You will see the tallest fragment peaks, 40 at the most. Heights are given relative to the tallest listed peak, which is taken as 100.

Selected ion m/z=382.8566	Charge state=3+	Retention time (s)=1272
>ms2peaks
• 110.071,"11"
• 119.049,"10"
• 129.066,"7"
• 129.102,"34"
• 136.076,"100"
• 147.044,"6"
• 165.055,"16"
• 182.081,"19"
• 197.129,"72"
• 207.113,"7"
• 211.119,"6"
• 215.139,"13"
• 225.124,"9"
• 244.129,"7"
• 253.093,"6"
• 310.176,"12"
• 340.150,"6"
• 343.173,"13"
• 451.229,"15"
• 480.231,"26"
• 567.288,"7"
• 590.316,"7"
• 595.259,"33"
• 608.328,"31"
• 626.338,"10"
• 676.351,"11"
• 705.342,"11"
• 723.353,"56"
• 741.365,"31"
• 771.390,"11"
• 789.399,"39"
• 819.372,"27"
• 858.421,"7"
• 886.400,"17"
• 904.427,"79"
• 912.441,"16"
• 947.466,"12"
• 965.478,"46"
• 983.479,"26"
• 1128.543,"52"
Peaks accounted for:
  182.081 y(1) +Y
  310.176 y(2) +K
  789.399 y(6)
  904.427 y(7) +D
  965.478 b(8)
  771.390 y(6)-H2O
  225.124 b(2)-H2O
  340.150 b(3)-H2O
  567.288 b(5)-H2O
  819.372 b(7)-H2O
  947.466 b(8)-H2O
  215.139 a(2)
  244.129 int(DK)
  253.093 int(HD)
  343.173 int(DAR)
  480.231 int(DARH)
  110.071 imm H
  136.076 imm Y
Match: ELDARHDKY
Probability: 0.99
Formula: C49H75N15O17; Precursor error: +1.2 ppm; Bond coverage: 4 of 8; Species: Homo sapiens; Order not fixed by the main ion series: E1-L2, A4-D7

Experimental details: The origin of the sample is Homo sapiens. The analysis was done without digesting the sample with a protease. The experiment used Orbitrap Ascend as its mass spectrometer.